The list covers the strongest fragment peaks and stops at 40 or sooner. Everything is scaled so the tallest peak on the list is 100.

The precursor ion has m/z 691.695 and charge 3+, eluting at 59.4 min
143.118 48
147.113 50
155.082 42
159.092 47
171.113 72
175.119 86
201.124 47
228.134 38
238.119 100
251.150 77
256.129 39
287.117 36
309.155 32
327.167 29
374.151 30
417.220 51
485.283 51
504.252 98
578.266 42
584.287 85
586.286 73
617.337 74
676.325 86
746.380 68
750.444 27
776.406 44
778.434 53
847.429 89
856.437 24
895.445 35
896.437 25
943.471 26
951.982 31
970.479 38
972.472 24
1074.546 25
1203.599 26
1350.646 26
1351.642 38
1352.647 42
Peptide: VALGNTWKENLTELSGGQR, probability 0.99
PTMs: none
Chemical formula: C89H145N27O30
Calculated monoisotopic mass: 2072.0651 Da
Share of listed intensity explained: 45%
Source protein: Structural maintenance of chromosomes protein 2 (Smc2, Q8CG48)
Taxon: Mus musculus
Precursor neutral mass: 2072.063 Da
Matched peaks:
143.118 48 a2
147.113 50 ?
155.082 42 ?
159.092 47 Imm-W
171.113 72 b2
175.119 86 y1
201.124 47 int. LS
228.134 38 int. NL
238.119 100 ?
251.150 77 ?
256.129 39 ?
287.117 36 ?
309.155 32 ?
327.167 29 ?
374.151 30 ?
417.220 51 y4
485.283 51 ?
504.252 98 y5
578.266 42 ?
584.287 85 ?
586.286 73 ?
617.337 74 y6
676.325 86 ?
746.380 68 y7
750.444 27 ?
776.406 44 b14-H2O 2+
778.434 53 ?
847.429 89 y8
856.437 24 ?
895.445 35 y16 2+
896.437 25 ?
943.471 26 ?
951.982 31 y17 2+
970.479 38 ?
972.472 24 ?
1074.546 25 y10
1203.599 26 y11
1350.646 26 ?
1351.642 38 ?
1352.647 42 ?

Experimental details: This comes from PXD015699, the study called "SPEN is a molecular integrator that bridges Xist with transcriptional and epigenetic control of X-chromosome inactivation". The sample material stems from Mus musculus. Sample details: material: nuclear extract; extract: GFP-trap immunoprecipitate. The proteins were cleaved with trypsin. Acquisition: HCD on Q Exactive HF-X.